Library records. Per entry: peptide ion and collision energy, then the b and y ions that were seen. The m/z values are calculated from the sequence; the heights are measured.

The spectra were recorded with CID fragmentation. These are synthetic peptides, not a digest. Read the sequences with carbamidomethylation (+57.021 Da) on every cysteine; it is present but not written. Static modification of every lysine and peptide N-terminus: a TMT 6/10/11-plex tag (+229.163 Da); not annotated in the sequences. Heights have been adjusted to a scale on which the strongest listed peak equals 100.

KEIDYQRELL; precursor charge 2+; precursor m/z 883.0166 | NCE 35
mz:530.330, h:2, label:y4
mz:554.326, h:1, label:b5^2+
mz:587.428, h:8, label:b1
mz:618.355, h:5, label:b6^2+
mz:658.388, h:2, label:y5
mz:696.406, h:15, label:b7^2+
mz:716.471, h:12, label:b2
mz:760.927, h:18, label:b8^2+
mz:817.469, h:28, label:b9^2+
mz:821.452, h:100, label:y6
mz:829.555, h:4, label:b3
mz:936.479, h:5, label:y7
mz:944.582, h:98, label:b4
mz:1049.563, h:8, label:y8
mz:1107.645, h:2, label:b5
mz:1178.605, h:7, label:y9
mz:1235.704, h:3, label:b6

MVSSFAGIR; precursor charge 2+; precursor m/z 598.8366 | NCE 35
mz:175.119, h:11, label:y1
mz:288.203, h:3, label:y2
mz:345.224, h:5, label:y3
mz:361.211, h:54, label:b1
mz:416.262, h:6, label:y4
mz:418.735, h:1, label:y8^2+
mz:460.279, h:34, label:b2
mz:547.311, h:18, label:b3
mz:563.330, h:12, label:y5
mz:634.343, h:18, label:b4
mz:650.362, h:16, label:y6
mz:737.394, h:66, label:y7
mz:781.412, h:32, label:b5
mz:836.462, h:92, label:y8
mz:852.449, h:53, label:b6
mz:909.470, h:100, label:b7
mz:1022.554, h:38, label:b8

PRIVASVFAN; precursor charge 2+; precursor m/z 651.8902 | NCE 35
mz:204.098, h:1, label:y2
mz:351.166, h:2, label:y3
mz:427.276, h:5, label:b6^2+
mz:476.811, h:16, label:b7^2+
mz:483.324, h:1, label:b2
mz:537.267, h:3, label:y5
mz:550.345, h:73, label:b8^2+
mz:585.863, h:100, label:b9^2+
mz:596.408, h:2, label:b3
mz:608.304, h:2, label:y6
mz:695.477, h:4, label:b4
mz:766.514, h:4, label:b5
mz:853.546, h:5, label:b6
mz:952.614, h:23, label:b7
mz:1099.682, h:10, label:b8
mz:1170.720, h:4, label:b9

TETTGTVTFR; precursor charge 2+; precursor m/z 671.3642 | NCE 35
mz:322.187, h:6, label:y2
mz:331.218, h:15, label:b1
mz:423.235, h:7, label:y3
mz:460.260, h:47, label:b2
mz:522.303, h:6, label:y4
mz:561.308, h:22, label:b3
mz:623.351, h:7, label:y5
mz:662.356, h:100, label:b4
mz:680.373, h:15, label:y6
mz:719.377, h:14, label:b5
mz:781.420, h:25, label:y7
mz:820.425, h:48, label:b6
mz:882.468, h:74, label:y8
mz:919.493, h:48, label:b7
mz:1011.511, h:49, label:y9
mz:1020.541, h:36, label:b8
mz:1167.609, h:18, label:b9

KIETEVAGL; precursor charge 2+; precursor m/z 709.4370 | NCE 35
mz:465.805, h:4, label:b4^2+
mz:530.326, h:65, label:b5^2+
mz:579.860, h:84, label:b6^2+
mz:587.428, h:8, label:b1
mz:615.379, h:100, label:b7^2+
mz:643.890, h:54, label:b8^2+
mz:829.555, h:3, label:b3
mz:1059.645, h:3, label:b5
mz:1158.714, h:3, label:b6

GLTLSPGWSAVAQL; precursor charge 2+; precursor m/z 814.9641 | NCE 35
mz:260.160, h:6, label:y2
mz:331.198, h:13, label:y3
mz:400.276, h:6, label:b2
mz:430.266, h:5, label:y4
mz:501.303, h:9, label:y5
mz:588.335, h:15, label:y6
mz:614.407, h:52, label:b4
mz:701.440, h:100, label:b5
mz:774.414, h:5, label:y7
mz:798.492, h:15, label:b6
mz:831.436, h:1, label:y8
mz:855.514, h:5, label:b7
mz:928.489, h:48, label:y9
mz:1015.521, h:28, label:y10
mz:1041.593, h:41, label:b8
mz:1128.605, h:16, label:y11
mz:1199.662, h:19, label:b10
mz:1229.652, h:4, label:y12
mz:1298.731, h:38, label:b11
mz:1369.768, h:24, label:b12

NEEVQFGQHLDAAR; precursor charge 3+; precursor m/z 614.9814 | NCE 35
mz:175.119, h:3, label:y1
mz:246.156, h:3, label:y2
mz:317.193, h:54, label:y3
mz:341.685, h:44, label:y6^2+
mz:344.213, h:4, label:b1
mz:405.714, h:3, label:y7^2+
mz:432.220, h:50, label:y4
mz:434.225, h:25, label:y8^2+
mz:473.256, h:15, label:b2
mz:507.759, h:51, label:y9^2+
mz:545.304, h:76, label:y5
mz:571.789, h:6, label:y10^2+
mz:602.298, h:72, label:b3
mz:621.323, h:5, label:y11^2+
mz:649.820, h:40, label:b9^2+
mz:682.363, h:77, label:y6
mz:685.844, h:7, label:y12^2+
mz:701.367, h:56, label:b4
mz:706.362, h:28, label:b10^2+
mz:750.365, h:3, label:y13^2+
mz:763.875, h:100, label:b11^2+
mz:799.394, h:14, label:b12^2+
mz:810.422, h:14, label:y7
mz:829.425, h:90, label:b5
mz:834.913, h:28, label:b13^2+
mz:867.443, h:46, label:y8
mz:976.494, h:15, label:b6
mz:1014.512, h:28, label:y9
mz:1033.515, h:14, label:b7
mz:1142.570, h:3, label:y10
mz:1161.574, h:26, label:b8

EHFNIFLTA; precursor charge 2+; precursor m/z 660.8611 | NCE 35
mz:304.187, h:2, label:y3
mz:379.195, h:11, label:b4^2+
mz:435.737, h:46, label:b5^2+
mz:451.255, h:3, label:y4
mz:496.272, h:4, label:b2
mz:509.271, h:100, label:b6^2+
mz:565.813, h:87, label:b7^2+
mz:616.337, h:40, label:b8^2+
mz:643.340, h:4, label:b3
mz:757.383, h:4, label:b4
mz:870.467, h:25, label:b5
mz:1017.536, h:16, label:b6
mz:1130.620, h:6, label:b7